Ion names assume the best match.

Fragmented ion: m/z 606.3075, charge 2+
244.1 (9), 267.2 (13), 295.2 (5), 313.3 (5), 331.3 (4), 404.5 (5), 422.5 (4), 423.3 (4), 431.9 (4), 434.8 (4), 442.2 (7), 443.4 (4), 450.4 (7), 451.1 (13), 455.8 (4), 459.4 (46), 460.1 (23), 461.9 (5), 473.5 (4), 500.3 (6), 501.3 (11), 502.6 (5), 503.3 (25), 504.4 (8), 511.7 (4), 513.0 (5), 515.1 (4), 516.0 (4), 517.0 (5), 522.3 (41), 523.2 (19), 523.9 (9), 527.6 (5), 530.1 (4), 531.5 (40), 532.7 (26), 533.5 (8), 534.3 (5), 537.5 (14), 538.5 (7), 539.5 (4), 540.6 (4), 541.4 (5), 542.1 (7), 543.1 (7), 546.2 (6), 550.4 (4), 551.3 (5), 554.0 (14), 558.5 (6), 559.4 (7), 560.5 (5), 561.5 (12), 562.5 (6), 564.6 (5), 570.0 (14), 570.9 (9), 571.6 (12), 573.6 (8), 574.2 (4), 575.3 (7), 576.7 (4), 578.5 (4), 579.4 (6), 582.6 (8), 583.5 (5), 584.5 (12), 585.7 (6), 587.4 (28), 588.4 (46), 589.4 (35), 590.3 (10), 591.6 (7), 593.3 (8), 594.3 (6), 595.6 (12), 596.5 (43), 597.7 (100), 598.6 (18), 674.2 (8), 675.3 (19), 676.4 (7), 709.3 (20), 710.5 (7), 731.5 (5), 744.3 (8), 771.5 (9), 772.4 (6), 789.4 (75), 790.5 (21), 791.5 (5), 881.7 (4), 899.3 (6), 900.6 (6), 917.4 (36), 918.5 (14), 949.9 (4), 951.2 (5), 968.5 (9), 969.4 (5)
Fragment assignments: 244.1 -> y2 | 267.2 -> a2 | 295.2 -> b2 | 331.3 -> y3 | 423.3 -> b3 | 459.4 -> y9++ | 503.3 -> y5 | 504.4 -> y5 isotope | 532.7 -> y10++ | 597.7 -> p-H2O++ | 675.3 -> y7 | 676.4 -> y7 isotope | 709.3 -> b6 | 710.5 -> b6 isotope | 789.4 -> y8 | 790.5 -> y8 isotope | 917.4 -> y9 | 918.5 -> y9 isotope | 968.5 -> b9 | 969.4 -> b9 isotope
Candidates, best first:
  FFKNGDTASPK | secure
Modifications: none
Elemental formula: C55H82N14O17
Explained intensity: 37%
Cleavages seen: 7 of 10
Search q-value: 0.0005
Order taken from the database: G5-D6, T7-A8, P10-K11

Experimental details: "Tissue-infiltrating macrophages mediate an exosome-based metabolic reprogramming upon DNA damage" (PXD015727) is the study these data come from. The sample was obtained from Mus musculus. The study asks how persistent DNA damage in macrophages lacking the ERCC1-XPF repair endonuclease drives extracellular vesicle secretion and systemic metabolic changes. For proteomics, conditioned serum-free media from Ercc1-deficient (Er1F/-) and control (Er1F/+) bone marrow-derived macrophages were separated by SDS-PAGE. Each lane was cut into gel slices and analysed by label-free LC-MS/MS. Recorded for this sample: run type: fraction series; material: bone marrow-derived macrophage conditioned medium; medium: serum-free medium; time: 24 hours culture; extract: SDS-PAGE gel slices, in-gel trypsin digest. Protease: trypsin. The instrument in this experiment was LTQ Orbitrap. Fragments were measured at unit resolution, so match them within 0.5 m/z.